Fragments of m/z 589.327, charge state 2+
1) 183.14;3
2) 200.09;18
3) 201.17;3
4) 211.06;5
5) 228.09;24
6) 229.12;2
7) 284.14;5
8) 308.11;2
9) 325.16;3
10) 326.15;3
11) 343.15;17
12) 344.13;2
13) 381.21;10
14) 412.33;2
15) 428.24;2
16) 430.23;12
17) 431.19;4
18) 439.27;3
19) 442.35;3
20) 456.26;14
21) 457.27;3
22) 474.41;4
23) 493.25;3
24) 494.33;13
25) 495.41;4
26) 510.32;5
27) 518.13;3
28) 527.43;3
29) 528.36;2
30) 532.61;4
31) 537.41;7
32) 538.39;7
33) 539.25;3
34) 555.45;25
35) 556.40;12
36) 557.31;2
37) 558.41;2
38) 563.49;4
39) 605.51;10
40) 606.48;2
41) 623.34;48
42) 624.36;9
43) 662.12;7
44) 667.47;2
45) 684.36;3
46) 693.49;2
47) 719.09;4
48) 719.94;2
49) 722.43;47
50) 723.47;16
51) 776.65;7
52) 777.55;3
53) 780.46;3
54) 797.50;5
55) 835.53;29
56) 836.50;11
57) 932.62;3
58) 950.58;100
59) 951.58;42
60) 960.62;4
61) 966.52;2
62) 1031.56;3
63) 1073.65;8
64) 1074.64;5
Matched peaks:
y3 381.21
y4 494.33
y5 623.34
y6 722.43
y7 835.53
y8 950.58
b2 228.09
b3 343.15
b4 456.26
b5 555.45
b6 684.36
b7 797.50
b8 960.62
b9 1031.56
b2-NH3 211.06
b3-H2O 325.16
b4-NH3 439.27
b5-H2O 537.41
b5-NH3 538.39
b7-NH3 780.46
a4 428.24
a2 or y2-H2O 200.09
b4+i 457.27
y4+i 495.41
b5-NH3+i 539.25
b5+i 556.40
y5+i 624.36
y6+i 723.47
y7+i 836.50
y8+i 951.58
Top hit: NLDLVEIYAK (99%)
Mods: none; Bond coverage: 8 of 9; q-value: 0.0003; From protein: Tryptophan--tRNA ligase (trpS, Q5ZZU8); Position in protein: 295-304; Protein's organism: Mesomycoplasma hyopneumoniae; Observed mass: 1176.639 Da

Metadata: Species in the dataset: Mesomycoplasma hyopneumoniae 232 and Mycoplasma feriruminatoris. The sample: strain: 232; material: cells; medium: Hayflick medium without glucose with 0.5% sodium pyruvate; time: 48 h growth. Proteins were digested with trypsin. MS2 spectra: CID, acquired on LTQ Orbitrap Velos. The fragment scans are low resolution (about ±0.5 m/z).